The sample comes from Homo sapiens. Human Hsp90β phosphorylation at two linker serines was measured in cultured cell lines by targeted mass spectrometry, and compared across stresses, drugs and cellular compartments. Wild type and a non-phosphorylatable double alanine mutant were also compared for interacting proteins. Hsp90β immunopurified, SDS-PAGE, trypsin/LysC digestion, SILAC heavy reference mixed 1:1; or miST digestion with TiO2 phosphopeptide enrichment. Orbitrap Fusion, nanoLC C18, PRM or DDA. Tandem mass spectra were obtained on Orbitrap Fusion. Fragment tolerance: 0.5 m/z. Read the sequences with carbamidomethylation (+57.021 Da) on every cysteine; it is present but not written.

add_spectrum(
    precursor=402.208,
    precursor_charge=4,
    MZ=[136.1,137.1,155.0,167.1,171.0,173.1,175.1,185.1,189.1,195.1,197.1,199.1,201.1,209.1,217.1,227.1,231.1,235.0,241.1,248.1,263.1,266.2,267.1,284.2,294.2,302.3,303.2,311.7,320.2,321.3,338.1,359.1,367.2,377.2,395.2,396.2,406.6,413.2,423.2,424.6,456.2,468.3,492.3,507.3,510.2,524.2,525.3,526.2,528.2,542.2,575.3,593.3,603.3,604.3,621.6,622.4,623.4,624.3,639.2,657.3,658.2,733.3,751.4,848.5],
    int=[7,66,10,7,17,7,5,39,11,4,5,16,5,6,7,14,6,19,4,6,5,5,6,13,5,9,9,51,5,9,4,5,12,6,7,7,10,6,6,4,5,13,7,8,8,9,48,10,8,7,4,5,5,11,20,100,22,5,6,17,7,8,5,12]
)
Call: TDFK(+8)EEPEPGFK(+8)R(+10)
Confidence: very strong
Mods: a heavy SILAC label on K4, a heavy SILAC label on K12 and a heavy SILAC label on R13; Theoretical neutral mass: 1604.8045 Da; Share of listed intensity explained: 48%; Taxon: Homo sapiens; Neutral mass: 1604.803 Da
Fragment ions: 185.1 [y1] | 321.3 [y2] | 468.3 [y3] | 525.3 [y4] | 622.4 [y5] | 311.7 [y5^2+] | 751.4 [y6] | 848.5 [y7] | 217.1 [b2] | 167.1 [y1-18] | 507.3 [y4-18] | 604.3 [y5-18] | 367.2 [y6-18^2+] | 199.1 [b2-18] | 189.1 [a2] | 526.2 [y4 isotope] | 623.4 [y5 isotope]